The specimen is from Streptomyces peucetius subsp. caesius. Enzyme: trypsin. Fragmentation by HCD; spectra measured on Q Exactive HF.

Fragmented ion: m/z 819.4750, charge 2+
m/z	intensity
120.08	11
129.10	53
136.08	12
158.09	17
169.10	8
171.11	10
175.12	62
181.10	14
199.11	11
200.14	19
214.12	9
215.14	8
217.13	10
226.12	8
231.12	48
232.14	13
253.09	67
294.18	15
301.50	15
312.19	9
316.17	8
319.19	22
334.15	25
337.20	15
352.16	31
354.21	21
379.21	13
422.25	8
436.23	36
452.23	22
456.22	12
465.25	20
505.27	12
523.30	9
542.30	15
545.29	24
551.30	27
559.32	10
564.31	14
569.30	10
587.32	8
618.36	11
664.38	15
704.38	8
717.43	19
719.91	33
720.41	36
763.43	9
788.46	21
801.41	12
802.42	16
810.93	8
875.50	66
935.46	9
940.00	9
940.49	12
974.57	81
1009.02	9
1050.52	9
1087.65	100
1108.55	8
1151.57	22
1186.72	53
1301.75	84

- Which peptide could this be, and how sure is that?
  - AKHDVIVSAVLTTQR (99%)

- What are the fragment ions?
  y10 1087.65
y12 1301.75
y9 974.57
internal-HD 253.09
y8 875.50
y1 175.12
y11 1186.72
y13^2 13C 720.41
y13^2 719.91
internal-HDV 352.16
b5 551.30
b4 452.23
b3-18 319.19
y7 788.46
internal-HDVI 465.25
b2 200.14
y6 717.43
y1-17 158.09
b3 337.20
b6 664.38
y4 505.27
y5 618.36
internal-AV 171.11
a5 523.30
internal-LT 215.14

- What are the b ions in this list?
  b2, b3, b4, b5 and b6.

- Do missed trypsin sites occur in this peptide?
  1, on the C-terminal side of K2.

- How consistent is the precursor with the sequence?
  Against the calculated m/z of 819.4703, the error is +5.7 ppm.